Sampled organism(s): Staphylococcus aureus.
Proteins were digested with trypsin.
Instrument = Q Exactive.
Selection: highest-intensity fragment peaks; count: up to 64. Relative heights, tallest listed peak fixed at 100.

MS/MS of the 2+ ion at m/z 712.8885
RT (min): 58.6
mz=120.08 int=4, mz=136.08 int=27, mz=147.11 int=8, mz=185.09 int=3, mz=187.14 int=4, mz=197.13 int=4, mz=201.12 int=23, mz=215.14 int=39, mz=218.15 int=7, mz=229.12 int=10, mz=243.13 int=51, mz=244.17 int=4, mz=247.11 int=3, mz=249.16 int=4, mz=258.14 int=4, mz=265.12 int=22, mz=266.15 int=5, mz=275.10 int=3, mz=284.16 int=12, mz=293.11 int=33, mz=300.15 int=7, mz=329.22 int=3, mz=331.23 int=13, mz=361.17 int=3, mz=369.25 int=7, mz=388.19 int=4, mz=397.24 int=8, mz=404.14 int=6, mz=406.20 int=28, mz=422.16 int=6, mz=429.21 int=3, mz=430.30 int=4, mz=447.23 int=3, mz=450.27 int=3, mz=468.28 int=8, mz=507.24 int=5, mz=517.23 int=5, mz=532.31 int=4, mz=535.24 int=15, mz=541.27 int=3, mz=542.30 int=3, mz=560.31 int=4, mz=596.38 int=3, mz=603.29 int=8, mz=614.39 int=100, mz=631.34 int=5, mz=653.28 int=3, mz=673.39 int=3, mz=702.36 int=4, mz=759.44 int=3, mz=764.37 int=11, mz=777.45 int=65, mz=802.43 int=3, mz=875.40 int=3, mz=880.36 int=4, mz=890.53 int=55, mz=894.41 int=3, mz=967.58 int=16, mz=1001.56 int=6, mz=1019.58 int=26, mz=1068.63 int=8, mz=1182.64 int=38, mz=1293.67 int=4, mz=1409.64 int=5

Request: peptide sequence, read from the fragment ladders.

Neutral mass 1423.762 Da (precursor m/z 712.8885, 2+).

We read the y series from the C-terminus, starting from water plus a proton (19.018):
y1 147.11: +128.09 = K
y2 218.15: +71.04 = A
y3 331.23: +113.08 = L/I
y4 430.30: +99.07 = V
y6 614.39: +184.09 = a gap, perhaps P + S
y7 777.45: +163.06 = Y
y8 890.53: +113.08 = L/I
y9 1019.58: +129.05 = E
y10 1182.64: +163.06 = Y
From the final y ion to the full peptide (MH+): 242.13 = a gap, perhaps E + L/I, or K + N

b ladder as read from the N-terminus, with a proton (1.007) as the base:
b2 243.13: +242.12 = a gap, perhaps E + L/I, or K + N
b3 406.20: +163.07 = Y
b4 535.24: +129.04 = E

Combined: [242.12]YELY[184.09]VLAK. These steps give only the mass of each gap. L = Leu or Ile.

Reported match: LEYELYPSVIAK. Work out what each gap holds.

Gap 242.12 -> LE (242.127)
Gap 184.09 -> PS (184.085)
Calculated mass 1423.760 Da; observed 1423.762 Da.

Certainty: 99%
Ions assigned:
m/z 147.11: y1
m/z 218.15: y2
m/z 331.23: y3
m/z 430.30: y4
m/z 614.39: y6
m/z 777.45: y7
m/z 890.53: y8
m/z 1019.58: y9
m/z 1182.64: y10
m/z 243.13: b2
m/z 406.20: b3
m/z 535.24: b4
m/z 201.12: y2-NH3
m/z 596.38: y6-H2O
m/z 759.44: y7-H2O
m/z 1001.56: y9-H2O
m/z 1293.67: y11-H2O
m/z 388.19: b3-H2O
m/z 517.23: b4-H2O
m/z 215.14: a2
m/z 507.24: a4
m/z 185.09: int. PS
m/z 265.12: int. EY-CO
m/z 266.15: int. PSV-H2O
m/z 275.10: int. EY-H2O
m/z 284.16: int. PSV
m/z 293.11: int. EY
m/z 397.24: int. PSVI
m/z 404.14: int. EYE-H2O
m/z 422.16: int. EYE
m/z 468.28: int. PSVIA
m/z 136.08: Y immonium